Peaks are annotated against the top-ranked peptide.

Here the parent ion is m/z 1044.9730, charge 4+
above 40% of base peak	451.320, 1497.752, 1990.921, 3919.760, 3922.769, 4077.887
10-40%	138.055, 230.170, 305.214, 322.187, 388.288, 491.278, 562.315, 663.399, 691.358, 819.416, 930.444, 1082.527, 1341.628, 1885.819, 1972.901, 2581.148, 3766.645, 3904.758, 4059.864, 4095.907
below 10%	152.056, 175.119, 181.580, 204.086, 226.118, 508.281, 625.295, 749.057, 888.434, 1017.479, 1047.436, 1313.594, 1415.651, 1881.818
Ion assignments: 451.320 = y1 | 663.399 = y3 | 1497.752 = y10 | 749.057 = y14+++ | 491.278 = b2 | 562.315 = b3 | 691.358 = b4 | 819.416 = b5 | 888.434 = b6-H3PO4 | 1017.479 = b7-H3PO4 | 305.214 = cleaved tag
Proposed sequence: [+304.2071]-GEAEQS[+79.9663]EEEGEEEDK[+304.2071]AEDAREEGYEPDK[+304.2071] (prob. 85%); else [+304.2071]-GEAEQSEEEGEEEDK[+304.2071]AEDAREEGY[+79.9663]EPDK[+304.2071] (prob. 5%)
Mods: a TMTpro tag on the N-terminus, phosphorylation on S6, a TMTpro tag on K15 and a TMTpro tag on K28
Chemical formula: C151[13C]21H266N37[15N]6O74P
Calculated mass: 4175.8637 Da
Precursor mass error: -0.2 ppm
Matched intensity: 30%
Bonds covered: 8 of 27
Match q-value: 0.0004
Source protein: Microtubule-associated protein 1B (Map1b, P14873)
Location: 1008-1035
Organism: Mus musculus

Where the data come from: The sample analysed here came from Mus musculus. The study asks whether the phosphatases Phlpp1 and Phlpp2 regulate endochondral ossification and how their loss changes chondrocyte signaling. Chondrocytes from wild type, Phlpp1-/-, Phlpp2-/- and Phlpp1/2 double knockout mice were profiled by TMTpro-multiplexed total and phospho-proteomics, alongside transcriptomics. The proteins underwent trypsin digestion. Instrument | Orbitrap Fusion Lumos.